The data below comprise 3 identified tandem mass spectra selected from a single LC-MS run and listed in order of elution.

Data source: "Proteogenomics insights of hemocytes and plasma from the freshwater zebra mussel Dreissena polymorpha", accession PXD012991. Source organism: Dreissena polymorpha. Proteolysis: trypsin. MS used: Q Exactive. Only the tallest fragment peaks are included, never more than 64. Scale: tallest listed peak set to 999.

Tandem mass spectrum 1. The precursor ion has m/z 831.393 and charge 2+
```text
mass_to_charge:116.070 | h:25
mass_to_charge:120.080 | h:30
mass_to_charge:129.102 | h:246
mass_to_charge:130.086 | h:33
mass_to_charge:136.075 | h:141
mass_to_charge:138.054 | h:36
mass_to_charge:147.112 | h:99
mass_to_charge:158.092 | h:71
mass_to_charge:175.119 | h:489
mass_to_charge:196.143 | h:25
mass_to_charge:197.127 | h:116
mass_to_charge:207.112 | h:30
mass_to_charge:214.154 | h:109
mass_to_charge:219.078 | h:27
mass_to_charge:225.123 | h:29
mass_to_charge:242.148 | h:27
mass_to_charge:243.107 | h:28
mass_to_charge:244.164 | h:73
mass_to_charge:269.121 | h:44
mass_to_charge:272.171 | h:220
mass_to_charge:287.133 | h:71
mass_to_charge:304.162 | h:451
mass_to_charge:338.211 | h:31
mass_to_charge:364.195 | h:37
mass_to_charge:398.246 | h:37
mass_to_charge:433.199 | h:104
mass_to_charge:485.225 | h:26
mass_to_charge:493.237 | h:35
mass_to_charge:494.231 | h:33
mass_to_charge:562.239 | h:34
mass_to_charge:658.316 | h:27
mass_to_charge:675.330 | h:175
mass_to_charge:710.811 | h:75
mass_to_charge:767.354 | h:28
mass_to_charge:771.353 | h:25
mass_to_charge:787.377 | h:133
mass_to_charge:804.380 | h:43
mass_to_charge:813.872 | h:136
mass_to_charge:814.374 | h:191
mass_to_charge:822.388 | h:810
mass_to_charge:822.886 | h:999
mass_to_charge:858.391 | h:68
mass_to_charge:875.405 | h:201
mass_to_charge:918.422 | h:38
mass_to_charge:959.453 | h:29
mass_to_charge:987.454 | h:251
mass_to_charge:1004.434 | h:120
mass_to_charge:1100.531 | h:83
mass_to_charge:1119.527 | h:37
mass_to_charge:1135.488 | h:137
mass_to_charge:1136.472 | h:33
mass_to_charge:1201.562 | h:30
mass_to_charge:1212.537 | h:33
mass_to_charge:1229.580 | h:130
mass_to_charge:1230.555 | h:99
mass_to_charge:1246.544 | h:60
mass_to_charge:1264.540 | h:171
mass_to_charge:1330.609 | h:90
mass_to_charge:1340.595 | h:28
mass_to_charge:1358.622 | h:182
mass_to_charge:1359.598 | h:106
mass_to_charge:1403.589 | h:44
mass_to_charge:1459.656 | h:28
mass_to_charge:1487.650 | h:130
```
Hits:
1. QLREMEAELEEER	99%
Matched intensity: 72% | Cleavages seen: 12 of 12 | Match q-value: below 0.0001 | Source protein: Myosin motor domain-containing protein (DPMN_026642, A0A9D4RDQ0) | Protein's organism: Dreissena polymorpha | Precursor neutral mass: 1660.771 Da
Fragment assignments:
```text
mass_to_charge:116.070 | h:25 | annotation:unknown
mass_to_charge:120.080 | h:30 | annotation:unknown
mass_to_charge:129.102 | h:246 | annotation:unknown
mass_to_charge:130.086 | h:33 | annotation:unknown
mass_to_charge:136.075 | h:141 | annotation:unknown
mass_to_charge:138.054 | h:36 | annotation:unknown
mass_to_charge:147.112 | h:99 | annotation:unknown
mass_to_charge:158.092 | h:71 | annotation:y1-17
mass_to_charge:175.119 | h:489 | annotation:y1
mass_to_charge:196.143 | h:25 | annotation:unknown
mass_to_charge:197.127 | h:116 | annotation:unknown
mass_to_charge:207.112 | h:30 | annotation:unknown
mass_to_charge:214.154 | h:109 | annotation:a2
mass_to_charge:219.078 | h:27 | annotation:unknown
mass_to_charge:225.123 | h:29 | annotation:b2-17
mass_to_charge:242.148 | h:27 | annotation:b2
mass_to_charge:243.107 | h:28 | annotation:unknown
mass_to_charge:244.164 | h:73 | annotation:unknown
mass_to_charge:269.121 | h:44 | annotation:unknown
mass_to_charge:272.171 | h:220 | annotation:unknown
mass_to_charge:287.133 | h:71 | annotation:y2-17
mass_to_charge:304.162 | h:451 | annotation:y2
mass_to_charge:338.211 | h:31 | annotation:unknown
mass_to_charge:364.195 | h:37 | annotation:unknown
mass_to_charge:398.246 | h:37 | annotation:b3
mass_to_charge:433.199 | h:104 | annotation:y3
mass_to_charge:485.225 | h:26 | annotation:b8-18^2+
mass_to_charge:493.237 | h:35 | annotation:unknown
mass_to_charge:494.231 | h:33 | annotation:b8^2+
mass_to_charge:562.239 | h:34 | annotation:y4
mass_to_charge:658.316 | h:27 | annotation:y5-17
mass_to_charge:675.330 | h:175 | annotation:y5
mass_to_charge:710.811 | h:75 | annotation:y11^2+
mass_to_charge:767.354 | h:28 | annotation:y12^2+
mass_to_charge:771.353 | h:25 | annotation:unknown
mass_to_charge:787.377 | h:133 | annotation:b6
mass_to_charge:804.380 | h:43 | annotation:y6
mass_to_charge:813.872 | h:136 | annotation:unknown
mass_to_charge:814.374 | h:191 | annotation:unknown
mass_to_charge:822.388 | h:810 | annotation:precursor-18^2+
mass_to_charge:822.886 | h:999 | annotation:precursor-17^2+
mass_to_charge:858.391 | h:68 | annotation:y7-17
mass_to_charge:875.405 | h:201 | annotation:y7
mass_to_charge:918.422 | h:38 | annotation:unknown
mass_to_charge:959.453 | h:29 | annotation:a8
mass_to_charge:987.454 | h:251 | annotation:b8
mass_to_charge:1004.434 | h:120 | annotation:y8
mass_to_charge:1100.531 | h:83 | annotation:b9
mass_to_charge:1119.527 | h:37 | annotation:unknown
mass_to_charge:1135.488 | h:137 | annotation:y9
mass_to_charge:1136.472 | h:33 | annotation:unknown
mass_to_charge:1201.562 | h:30 | annotation:unknown
mass_to_charge:1212.537 | h:33 | annotation:b10-17
mass_to_charge:1229.580 | h:130 | annotation:b10
mass_to_charge:1230.555 | h:99 | annotation:unknown
mass_to_charge:1246.544 | h:60 | annotation:y10-18
mass_to_charge:1264.540 | h:171 | annotation:y10
mass_to_charge:1330.609 | h:90 | annotation:unknown
mass_to_charge:1340.595 | h:28 | annotation:b11-18
mass_to_charge:1358.622 | h:182 | annotation:b11
mass_to_charge:1359.598 | h:106 | annotation:unknown
mass_to_charge:1403.589 | h:44 | annotation:y11-17
mass_to_charge:1459.656 | h:28 | annotation:unknown
mass_to_charge:1487.650 | h:130 | annotation:b12
```

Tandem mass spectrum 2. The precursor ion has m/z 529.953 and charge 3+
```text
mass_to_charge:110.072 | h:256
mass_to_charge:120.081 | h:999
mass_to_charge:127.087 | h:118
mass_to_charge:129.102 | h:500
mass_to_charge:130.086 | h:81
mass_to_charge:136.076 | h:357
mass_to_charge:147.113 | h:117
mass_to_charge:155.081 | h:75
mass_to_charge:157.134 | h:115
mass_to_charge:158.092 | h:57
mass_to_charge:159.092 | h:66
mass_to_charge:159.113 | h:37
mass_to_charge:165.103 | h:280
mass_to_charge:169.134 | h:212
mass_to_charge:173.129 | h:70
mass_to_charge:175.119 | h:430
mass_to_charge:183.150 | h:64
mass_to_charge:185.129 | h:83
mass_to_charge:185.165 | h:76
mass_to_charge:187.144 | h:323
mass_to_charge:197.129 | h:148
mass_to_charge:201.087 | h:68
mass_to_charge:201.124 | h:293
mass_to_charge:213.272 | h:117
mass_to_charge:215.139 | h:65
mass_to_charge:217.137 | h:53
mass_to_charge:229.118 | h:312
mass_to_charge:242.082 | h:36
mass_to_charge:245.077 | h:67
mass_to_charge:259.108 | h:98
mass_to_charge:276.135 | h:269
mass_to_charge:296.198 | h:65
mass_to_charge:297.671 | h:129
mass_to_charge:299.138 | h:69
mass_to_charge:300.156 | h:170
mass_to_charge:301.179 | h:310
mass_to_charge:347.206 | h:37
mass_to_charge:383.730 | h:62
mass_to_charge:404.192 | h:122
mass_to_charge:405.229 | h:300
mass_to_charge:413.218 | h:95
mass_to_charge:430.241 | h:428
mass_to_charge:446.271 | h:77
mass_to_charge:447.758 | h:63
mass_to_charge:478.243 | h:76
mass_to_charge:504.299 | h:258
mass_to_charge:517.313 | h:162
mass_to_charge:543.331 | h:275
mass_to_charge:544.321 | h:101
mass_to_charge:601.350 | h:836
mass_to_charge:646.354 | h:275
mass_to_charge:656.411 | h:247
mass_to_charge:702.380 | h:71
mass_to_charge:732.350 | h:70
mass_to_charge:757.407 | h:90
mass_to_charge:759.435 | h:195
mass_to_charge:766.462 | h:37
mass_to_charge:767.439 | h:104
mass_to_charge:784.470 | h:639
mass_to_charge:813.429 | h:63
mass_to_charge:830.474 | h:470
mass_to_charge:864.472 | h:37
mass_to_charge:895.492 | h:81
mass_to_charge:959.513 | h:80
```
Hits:
1. TLKEAVDETPVVMR	90%
Matched intensity: 25% | Cleavages seen: 6 of 13 | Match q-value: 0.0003 | Source protein: Uncharacterized protein (DPMN_027131, A0A9D4LUP3) | Protein's organism: Dreissena polymorpha | Precursor neutral mass: 1586.837 Da
Fragment assignments:
```text
mass_to_charge:110.072 | h:256 | annotation:unknown
mass_to_charge:120.081 | h:999 | annotation:unknown
mass_to_charge:127.087 | h:118 | annotation:unknown
mass_to_charge:129.102 | h:500 | annotation:unknown
mass_to_charge:130.086 | h:81 | annotation:unknown
mass_to_charge:136.076 | h:357 | annotation:unknown
mass_to_charge:147.113 | h:117 | annotation:unknown
mass_to_charge:155.081 | h:75 | annotation:unknown
mass_to_charge:157.134 | h:115 | annotation:unknown
mass_to_charge:158.092 | h:57 | annotation:y1-17
mass_to_charge:159.092 | h:66 | annotation:unknown
mass_to_charge:159.113 | h:37 | annotation:unknown
mass_to_charge:165.103 | h:280 | annotation:unknown
mass_to_charge:169.134 | h:212 | annotation:unknown
mass_to_charge:173.129 | h:70 | annotation:unknown
mass_to_charge:175.119 | h:430 | annotation:y1
mass_to_charge:183.150 | h:64 | annotation:unknown
mass_to_charge:185.129 | h:83 | annotation:unknown
mass_to_charge:185.165 | h:76 | annotation:unknown
mass_to_charge:187.144 | h:323 | annotation:a2
mass_to_charge:197.129 | h:148 | annotation:b2-18
mass_to_charge:201.087 | h:68 | annotation:unknown
mass_to_charge:201.124 | h:293 | annotation:unknown
mass_to_charge:213.272 | h:117 | annotation:unknown
mass_to_charge:215.139 | h:65 | annotation:b2
mass_to_charge:217.137 | h:53 | annotation:unknown
mass_to_charge:229.118 | h:312 | annotation:unknown
mass_to_charge:242.082 | h:36 | annotation:unknown
mass_to_charge:245.077 | h:67 | annotation:unknown
mass_to_charge:259.108 | h:98 | annotation:unknown
mass_to_charge:276.135 | h:269 | annotation:unknown
mass_to_charge:296.198 | h:65 | annotation:PVV internal
mass_to_charge:297.671 | h:129 | annotation:unknown
mass_to_charge:299.138 | h:69 | annotation:unknown
mass_to_charge:300.156 | h:170 | annotation:unknown
mass_to_charge:301.179 | h:310 | annotation:y5^2+
mass_to_charge:347.206 | h:37 | annotation:unknown
mass_to_charge:383.730 | h:62 | annotation:unknown
mass_to_charge:404.192 | h:122 | annotation:unknown
mass_to_charge:405.229 | h:300 | annotation:y3
mass_to_charge:413.218 | h:95 | annotation:unknown
mass_to_charge:430.241 | h:428 | annotation:unknown
mass_to_charge:446.271 | h:77 | annotation:unknown
mass_to_charge:447.758 | h:63 | annotation:unknown
mass_to_charge:478.243 | h:76 | annotation:unknown
mass_to_charge:504.299 | h:258 | annotation:y4
mass_to_charge:517.313 | h:162 | annotation:unknown
mass_to_charge:543.331 | h:275 | annotation:unknown
mass_to_charge:544.321 | h:101 | annotation:unknown
mass_to_charge:601.350 | h:836 | annotation:y5
mass_to_charge:646.354 | h:275 | annotation:unknown
mass_to_charge:656.411 | h:247 | annotation:unknown
mass_to_charge:702.380 | h:71 | annotation:unknown
mass_to_charge:732.350 | h:70 | annotation:unknown
mass_to_charge:757.407 | h:90 | annotation:b7
mass_to_charge:759.435 | h:195 | annotation:unknown
mass_to_charge:766.462 | h:37 | annotation:unknown
mass_to_charge:767.439 | h:104 | annotation:unknown
mass_to_charge:784.470 | h:639 | annotation:unknown
mass_to_charge:813.429 | h:63 | annotation:y7-18
mass_to_charge:830.474 | h:470 | annotation:unknown
mass_to_charge:864.472 | h:37 | annotation:unknown
mass_to_charge:895.492 | h:81 | annotation:unknown
mass_to_charge:959.513 | h:80 | annotation:unknown
```
Probable second peptide in the scan: VEALEASLAR, charge 2, m/z 529.80; its peaks: b2 229.118, b3 300.156, y4 446.271, y5 517.313, y6 646.354, y7 759.435, y8 830.474, y9 959.513

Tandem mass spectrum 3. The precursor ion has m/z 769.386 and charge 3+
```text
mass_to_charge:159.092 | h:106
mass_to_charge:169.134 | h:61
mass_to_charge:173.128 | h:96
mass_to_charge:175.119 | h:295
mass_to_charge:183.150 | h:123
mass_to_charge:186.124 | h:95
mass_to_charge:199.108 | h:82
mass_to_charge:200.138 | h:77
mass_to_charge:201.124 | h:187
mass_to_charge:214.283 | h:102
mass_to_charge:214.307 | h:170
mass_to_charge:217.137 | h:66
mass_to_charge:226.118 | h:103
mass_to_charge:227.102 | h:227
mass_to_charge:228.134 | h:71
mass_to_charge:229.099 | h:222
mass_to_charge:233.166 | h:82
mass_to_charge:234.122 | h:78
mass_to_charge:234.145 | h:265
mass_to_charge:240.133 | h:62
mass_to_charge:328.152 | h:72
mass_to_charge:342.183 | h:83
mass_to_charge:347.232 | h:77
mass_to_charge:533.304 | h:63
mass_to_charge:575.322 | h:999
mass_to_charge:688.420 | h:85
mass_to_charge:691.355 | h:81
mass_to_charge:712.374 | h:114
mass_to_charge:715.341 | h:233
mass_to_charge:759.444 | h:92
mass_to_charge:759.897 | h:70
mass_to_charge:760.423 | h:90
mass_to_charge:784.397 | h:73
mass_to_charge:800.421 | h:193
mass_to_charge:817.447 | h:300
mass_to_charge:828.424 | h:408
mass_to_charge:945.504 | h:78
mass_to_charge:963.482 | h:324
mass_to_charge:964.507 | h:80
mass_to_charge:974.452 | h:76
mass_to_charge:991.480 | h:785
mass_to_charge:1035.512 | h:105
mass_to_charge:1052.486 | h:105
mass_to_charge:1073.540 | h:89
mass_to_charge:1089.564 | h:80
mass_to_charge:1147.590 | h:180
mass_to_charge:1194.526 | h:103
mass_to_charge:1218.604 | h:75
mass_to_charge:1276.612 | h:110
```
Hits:
1. LDNRDTIYPETNDAIPMISK	90%
Matched intensity: 53% | Cleavages seen: 9 of 19 | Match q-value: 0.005 | Source protein: SMC hinge domain-containing protein (DPMN_168913, A0A9D4F629) | Protein's organism: Dreissena polymorpha | Precursor neutral mass: 2305.136 Da
Fragment assignments:
```text
mass_to_charge:159.092 | h:106 | annotation:unknown
mass_to_charge:169.134 | h:61 | annotation:unknown
mass_to_charge:173.128 | h:96 | annotation:unknown
mass_to_charge:175.119 | h:295 | annotation:unknown
mass_to_charge:183.150 | h:123 | annotation:unknown
mass_to_charge:186.124 | h:95 | annotation:unknown
mass_to_charge:199.108 | h:82 | annotation:PE-28 internal
mass_to_charge:200.138 | h:77 | annotation:unknown
mass_to_charge:201.124 | h:187 | annotation:a2
mass_to_charge:214.283 | h:102 | annotation:unknown
mass_to_charge:214.307 | h:170 | annotation:unknown
mass_to_charge:217.137 | h:66 | annotation:unknown
mass_to_charge:226.118 | h:103 | annotation:unknown
mass_to_charge:227.102 | h:227 | annotation:PE internal
mass_to_charge:228.134 | h:71 | annotation:unknown
mass_to_charge:229.099 | h:222 | annotation:PM internal
mass_to_charge:233.166 | h:82 | annotation:unknown
mass_to_charge:234.122 | h:78 | annotation:unknown
mass_to_charge:234.145 | h:265 | annotation:y2
mass_to_charge:240.133 | h:62 | annotation:unknown
mass_to_charge:328.152 | h:72 | annotation:PET internal
mass_to_charge:342.183 | h:83 | annotation:IPM internal
mass_to_charge:347.232 | h:77 | annotation:y3
mass_to_charge:533.304 | h:63 | annotation:unknown
mass_to_charge:575.322 | h:999 | annotation:y5
mass_to_charge:688.420 | h:85 | annotation:unknown
mass_to_charge:691.355 | h:81 | annotation:unknown
mass_to_charge:712.374 | h:114 | annotation:unknown
mass_to_charge:715.341 | h:233 | annotation:b6
mass_to_charge:759.444 | h:92 | annotation:y7
mass_to_charge:759.897 | h:70 | annotation:unknown
mass_to_charge:760.423 | h:90 | annotation:unknown
mass_to_charge:784.397 | h:73 | annotation:unknown
mass_to_charge:800.421 | h:193 | annotation:a7
mass_to_charge:817.447 | h:300 | annotation:unknown
mass_to_charge:828.424 | h:408 | annotation:b7
mass_to_charge:945.504 | h:78 | annotation:unknown
mass_to_charge:963.482 | h:324 | annotation:unknown
mass_to_charge:964.507 | h:80 | annotation:unknown
mass_to_charge:974.452 | h:76 | annotation:b8-17
mass_to_charge:991.480 | h:785 | annotation:b8
mass_to_charge:1035.512 | h:105 | annotation:unknown
mass_to_charge:1052.486 | h:105 | annotation:unknown
mass_to_charge:1073.540 | h:89 | annotation:unknown
mass_to_charge:1089.564 | h:80 | annotation:y10
mass_to_charge:1147.590 | h:180 | annotation:unknown
mass_to_charge:1194.526 | h:103 | annotation:unknown
mass_to_charge:1218.604 | h:75 | annotation:y11
mass_to_charge:1276.612 | h:110 | annotation:unknown
```